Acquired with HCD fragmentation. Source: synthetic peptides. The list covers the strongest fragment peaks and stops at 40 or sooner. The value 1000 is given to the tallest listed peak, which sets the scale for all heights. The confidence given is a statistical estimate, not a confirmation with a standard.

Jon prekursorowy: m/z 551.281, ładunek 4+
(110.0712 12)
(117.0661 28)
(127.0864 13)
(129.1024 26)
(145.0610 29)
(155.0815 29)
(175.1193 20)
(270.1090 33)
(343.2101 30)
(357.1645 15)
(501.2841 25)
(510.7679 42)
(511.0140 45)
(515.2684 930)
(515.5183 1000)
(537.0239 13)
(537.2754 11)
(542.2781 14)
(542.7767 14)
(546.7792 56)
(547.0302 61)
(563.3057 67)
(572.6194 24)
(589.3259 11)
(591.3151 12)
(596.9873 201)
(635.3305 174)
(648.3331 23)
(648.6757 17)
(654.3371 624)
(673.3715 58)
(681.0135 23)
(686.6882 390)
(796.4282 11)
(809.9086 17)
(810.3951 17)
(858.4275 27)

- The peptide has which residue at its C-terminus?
  Arginine, symbol R.

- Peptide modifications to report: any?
  None to report.

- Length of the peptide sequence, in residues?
  Number of residues: 23.

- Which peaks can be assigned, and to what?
  * 175.1193 = y1
* 343.2101 = y3
* 796.4282 = y8
* 589.3259 = y12++
* 673.3715 = y14++
* 501.2841 = y15+++
* 563.3057 = y17+++
* 596.9873 = y18+++
* 635.3305 = y19+++
* 654.3371 = y20+++
* 686.6882 = y21+++
* 515.2684 = y21++++
* 537.0239 = y22++++
* 145.0610 = b2
* 117.0661 = a2
* 546.7792 = p-H2O++++
* 547.0302 = p-NH3++++
* 127.0864 = PG-CO internal
* 155.0815 = PG internal
* 270.1090 = PGD internal
* 515.5183 = y21++++ isotope
* 537.2754 = y22++++ isotope

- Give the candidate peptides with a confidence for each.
  GSPGDTGERPAGPARGPGLEPAR (confident)